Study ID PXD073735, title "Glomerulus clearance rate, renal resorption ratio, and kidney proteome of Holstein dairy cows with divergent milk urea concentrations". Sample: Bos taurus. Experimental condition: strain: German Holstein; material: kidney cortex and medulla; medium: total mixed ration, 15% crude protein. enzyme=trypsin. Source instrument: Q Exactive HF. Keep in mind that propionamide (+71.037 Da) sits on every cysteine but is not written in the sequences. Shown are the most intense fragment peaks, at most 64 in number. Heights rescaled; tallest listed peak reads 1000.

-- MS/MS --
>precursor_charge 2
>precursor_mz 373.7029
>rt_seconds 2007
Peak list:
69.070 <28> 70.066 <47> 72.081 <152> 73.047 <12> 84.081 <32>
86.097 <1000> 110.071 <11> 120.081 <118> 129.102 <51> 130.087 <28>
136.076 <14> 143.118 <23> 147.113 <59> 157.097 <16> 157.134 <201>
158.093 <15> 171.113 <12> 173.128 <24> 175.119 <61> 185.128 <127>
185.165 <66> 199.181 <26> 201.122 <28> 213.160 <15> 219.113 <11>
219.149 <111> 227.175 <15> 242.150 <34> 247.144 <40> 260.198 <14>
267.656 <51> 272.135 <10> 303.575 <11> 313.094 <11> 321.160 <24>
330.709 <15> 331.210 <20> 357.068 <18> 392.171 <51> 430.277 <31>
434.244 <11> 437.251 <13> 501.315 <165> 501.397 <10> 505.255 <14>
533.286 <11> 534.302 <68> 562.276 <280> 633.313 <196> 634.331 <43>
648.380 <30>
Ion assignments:
ion	m/z
y1	175.119
y4	505.255
y5	562.276
y6	633.313
b2	185.128
b3	242.150
y1-NH3	158.093
a2	157.134
internal-GV-CO	129.102
internal-GV	157.097
imm. V	72.081
imm. L/I	86.097
Rank 1: LAGVCGR [very likely, 85%]
Modified residues: only the fixed ones | Cleavages seen: 4 of 6 | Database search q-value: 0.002 | Protein: Cubilin (CUBN, F1MKV7) | Protein positions: 1574-1580 | Organism: Bos taurus | Neutral mass: 745.391 Da | Order not shown by the fragments: V4-G6